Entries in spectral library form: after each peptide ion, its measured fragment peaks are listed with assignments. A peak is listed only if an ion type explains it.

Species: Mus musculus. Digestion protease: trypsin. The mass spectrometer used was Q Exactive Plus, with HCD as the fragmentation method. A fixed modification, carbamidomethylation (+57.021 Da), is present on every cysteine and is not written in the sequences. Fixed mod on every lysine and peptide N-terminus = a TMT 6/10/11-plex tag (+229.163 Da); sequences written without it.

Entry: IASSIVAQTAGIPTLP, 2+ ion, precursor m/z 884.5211
mz[116.070]=203 "y1"
mz[171.112]=146 "int. VA"
mz[173.091]=73 "int. TA"
mz[181.096]=999 "int. PT-H2O"
mz[199.107]=292 "int. PT"
mz[200.102]=114 "int. AQ"
mz[212.102]=154 "int. QT-H2O"
mz[229.154]=273 "y2"
mz[230.113]=123 "int. QT"
mz[230.169]=225 "whole tag"
mz[312.190]=248 "y3-H2O"
mz[343.253]=133 "b1"
mz[414.290]=91 "b2"
mz[427.253]=152 "y4"
mz[501.322]=76 "b3"
mz[570.343]=72 "b4-H2O"
mz[588.353]=311 "b4"
mz[673.443]=86 "a5"
mz[683.426]=111 "b5-H2O"
mz[701.436]=556 "b5"
mz[800.504]=555 "b6"
mz[871.540]=351 "b7"
mz[999.598]=131 "b8"
mz[1228.704]=137 "b11"
Reliability: secure